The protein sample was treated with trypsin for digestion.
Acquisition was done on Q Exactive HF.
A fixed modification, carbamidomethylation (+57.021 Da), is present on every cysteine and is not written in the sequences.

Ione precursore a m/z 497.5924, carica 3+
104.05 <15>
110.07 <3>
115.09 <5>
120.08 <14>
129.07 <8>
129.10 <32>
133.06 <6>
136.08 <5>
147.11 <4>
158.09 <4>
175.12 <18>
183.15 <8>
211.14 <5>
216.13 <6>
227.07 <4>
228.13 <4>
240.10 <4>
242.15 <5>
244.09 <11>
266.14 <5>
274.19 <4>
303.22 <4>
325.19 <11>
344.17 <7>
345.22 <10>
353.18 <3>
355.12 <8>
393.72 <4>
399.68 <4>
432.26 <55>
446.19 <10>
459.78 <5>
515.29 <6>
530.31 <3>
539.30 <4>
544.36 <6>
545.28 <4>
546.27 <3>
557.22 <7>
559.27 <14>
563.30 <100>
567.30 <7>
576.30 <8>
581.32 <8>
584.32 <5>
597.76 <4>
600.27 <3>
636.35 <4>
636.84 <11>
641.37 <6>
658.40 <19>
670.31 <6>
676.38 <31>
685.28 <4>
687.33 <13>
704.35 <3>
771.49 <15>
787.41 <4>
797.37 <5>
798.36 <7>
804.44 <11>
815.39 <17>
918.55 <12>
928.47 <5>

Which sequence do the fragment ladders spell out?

The 3+ precursor at m/z 497.5924 corresponds to a neutral mass of 1489.755 Da.

y ladder (C-terminus first), start = water + proton (19.018):
y1 175.12: +156.10 = R
y2 274.19: +99.07 = V
y3 345.22: +71.03 = A
y4 432.26: +87.04 = S
y5 563.30: +131.04 = M
y6 676.38: +113.08 = L/I
y7 804.44: +128.06 = Q
From the last y ion to the whole peptide (MH+): 686.32 = a gap (residues unknown)

We read the b series from the N-terminus, starting from a proton (1.007):
b2 216.13: +215.12 = a mass that would fit K + S
b4 446.19: +230.06 = a gap consistent with D + D
b5 559.27: +113.08 = L/I
b6 687.33: +128.06 = Q
b7 815.39: +128.06 = Q
b8 928.47: +113.08 = L/I

What the steps support is [215.12][230.06]LQQLMSAVR; they leave the rest open. L is written for L/I.

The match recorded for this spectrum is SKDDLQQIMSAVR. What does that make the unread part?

215.12 = SK (calculated 215.127)
230.06 = DD (calculated 230.054)
Peptide mass: 1489.756 Da (calculated).

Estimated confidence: 0.98
Explained peaks: 175.12 y1; 274.19 y2; 345.22 y3; 432.26 y4; 563.30 y5; 676.38 y6; 804.44 y7; 216.13 b2; 446.19 b4; 559.27 b5; 687.33 b6; 344.17 b6^2; 815.39 b7; 928.47 b8; 158.09 y1-NH3; 545.28 y5-H2O; 546.27 y5-NH3; 787.41 y7-NH3; 393.72 y7-H2O^2; 670.31 b6-NH3; 797.37 b7-H2O; 798.36 b7-NH3; 399.68 b7-NH3^2; 242.15 int. LQ; 104.05 imm M